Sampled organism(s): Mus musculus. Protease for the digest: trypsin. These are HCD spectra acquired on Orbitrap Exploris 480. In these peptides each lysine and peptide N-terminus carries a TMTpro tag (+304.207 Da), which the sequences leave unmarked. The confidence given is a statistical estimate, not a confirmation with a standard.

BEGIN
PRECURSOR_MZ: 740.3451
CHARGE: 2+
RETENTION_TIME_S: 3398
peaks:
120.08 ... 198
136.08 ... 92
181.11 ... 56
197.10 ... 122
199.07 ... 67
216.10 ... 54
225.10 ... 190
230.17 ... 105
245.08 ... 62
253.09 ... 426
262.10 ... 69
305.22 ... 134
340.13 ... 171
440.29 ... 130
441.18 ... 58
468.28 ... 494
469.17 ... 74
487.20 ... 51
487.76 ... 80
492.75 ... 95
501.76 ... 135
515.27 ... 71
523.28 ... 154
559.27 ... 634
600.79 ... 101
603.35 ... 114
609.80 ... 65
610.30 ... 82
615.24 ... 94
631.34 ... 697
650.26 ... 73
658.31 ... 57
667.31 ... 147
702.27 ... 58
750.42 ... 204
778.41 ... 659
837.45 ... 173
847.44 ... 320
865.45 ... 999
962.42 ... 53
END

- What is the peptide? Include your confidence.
  YYFSHDTNE (99%)

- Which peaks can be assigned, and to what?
  y2: 262.10
y5: 615.24
y6: 702.27
b1: 468.28
b2: 631.34
b3: 778.41
b4: 865.45
b5^2: 501.76
b6^2: 559.27
b7^2: 609.80
y2-NH3: 245.08
b4-H2O: 847.44
b5-H2O^2: 492.75
b7-H2O^2: 600.79
b8-NH3^2: 658.31
a1: 440.29
a2: 603.35
a3: 750.42
a4: 837.45
internal SH-CO: 197.10
internal TN: 216.10
internal SH: 225.10
internal HD: 253.09
internal SHD: 340.13
internal SHDT: 441.18
internal FSHD: 487.20
imm F: 120.08
imm Y: 136.08
cleaved tag: 305.22
b7^2 iso1: 610.30